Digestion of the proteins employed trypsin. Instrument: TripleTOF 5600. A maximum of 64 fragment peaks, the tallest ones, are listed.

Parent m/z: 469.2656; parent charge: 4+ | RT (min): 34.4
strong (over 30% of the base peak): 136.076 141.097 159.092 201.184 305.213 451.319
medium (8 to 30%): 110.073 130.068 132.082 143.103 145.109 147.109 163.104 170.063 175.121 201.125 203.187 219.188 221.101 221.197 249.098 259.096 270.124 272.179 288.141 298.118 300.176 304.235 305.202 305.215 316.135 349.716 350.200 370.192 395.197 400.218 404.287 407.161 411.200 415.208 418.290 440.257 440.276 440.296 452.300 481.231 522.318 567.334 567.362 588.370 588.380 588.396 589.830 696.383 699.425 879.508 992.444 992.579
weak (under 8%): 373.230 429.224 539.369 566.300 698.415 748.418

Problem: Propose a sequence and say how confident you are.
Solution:
1. [iTRAQ8plex]-YVEWLYQHK[iTRAQ8plex] (confidence 99%)

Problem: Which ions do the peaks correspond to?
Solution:
110.07  H immonium
136.08  Y immonium
159.09  W immonium
305.21  tag ion
440.26  y4++
440.28  a1
451.32  y1
567.33  b2
588.38  y2
589.83  y6++
696.38  b3
879.51  y4
992.58  y5

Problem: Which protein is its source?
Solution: Glucose-6-phosphate isomerase (Ahy_A08g038524, A0A445BTQ1), residues 626 to 634 (other genes whose proteins hold it: 1).